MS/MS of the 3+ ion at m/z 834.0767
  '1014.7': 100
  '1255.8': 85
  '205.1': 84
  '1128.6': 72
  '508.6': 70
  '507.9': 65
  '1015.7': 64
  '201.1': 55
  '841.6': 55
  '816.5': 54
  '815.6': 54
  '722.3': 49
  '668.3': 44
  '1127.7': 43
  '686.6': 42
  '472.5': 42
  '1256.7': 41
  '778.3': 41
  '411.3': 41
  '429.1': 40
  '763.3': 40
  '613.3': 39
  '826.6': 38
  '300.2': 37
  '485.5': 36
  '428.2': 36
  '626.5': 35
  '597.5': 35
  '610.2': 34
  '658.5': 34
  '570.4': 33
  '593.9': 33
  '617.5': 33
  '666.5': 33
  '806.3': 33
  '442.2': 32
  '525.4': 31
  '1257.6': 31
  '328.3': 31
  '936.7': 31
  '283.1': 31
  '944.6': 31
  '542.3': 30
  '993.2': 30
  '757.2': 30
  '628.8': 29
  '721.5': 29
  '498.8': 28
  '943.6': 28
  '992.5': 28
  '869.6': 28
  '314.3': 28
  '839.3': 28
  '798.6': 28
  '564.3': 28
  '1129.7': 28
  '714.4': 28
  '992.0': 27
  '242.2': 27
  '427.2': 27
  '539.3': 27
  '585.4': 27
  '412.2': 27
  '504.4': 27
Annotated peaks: 205.1 y2 +AD, 242.2 b2 +KI, 686.6 b6, 815.6 b7 +E, 943.6 b8 +Q, 472.5 b8²⁺, 1014.7 b9 +A, 507.9 b9²⁺, 1127.7 b10 +I, 564.3 b10²⁺, 1255.8 b11 +Q, 628.8 b11²⁺, 721.5 b12²⁺ +W, 778.3 b13²⁺ +L, 992.0 b17²⁺, 498.8 b9-H2O²⁺, 1015.7 b9 M+1, 1256.7 b11 M+1
Possible sequences:
1) KIEDSIEQAIQWLEGNQLAEAD | 0.99
PTMs: none
Molecular formula: C108H170N28O40
Theoretical neutral mass: 2499.2129 Da
Intensity explained: 34%
Cleavages seen: 11 of 21
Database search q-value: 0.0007
Neutral mass: 2499.208 Da
Peptide ends: one end was not made by the enzyme
Order not fixed by the main ion series: K1-I2, E3-I6, E14-Q17, L18-E20, A21-D22

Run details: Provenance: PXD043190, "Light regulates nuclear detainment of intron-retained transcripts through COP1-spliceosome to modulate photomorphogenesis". The sample material stems from Arabidopsis thaliana. The study asks how light and the E3 ligase COP1 control intron retention and nuclear detainment of intron-retained transcripts through the spliceosome during Arabidopsis seedling photomorphogenesis. For this proteomics part, tagged dominant cop1-6 suppressor proteins (DCS1–DCS6) were immunoprecipitated from overexpression lines, and co-purified proteins were identified to define the DCS interactomes and their links to the spliceosome. Recorded for this sample: genotype: DCS4 overexpression (Flag tag); treatment: immunoprecipitation bait DCS4 (Flag tag). enzyme=trypsin. MS/MS on Orbitrap Fusion, fragmentation by HCD. The fragment scans are low resolution (about ±0.5 m/z).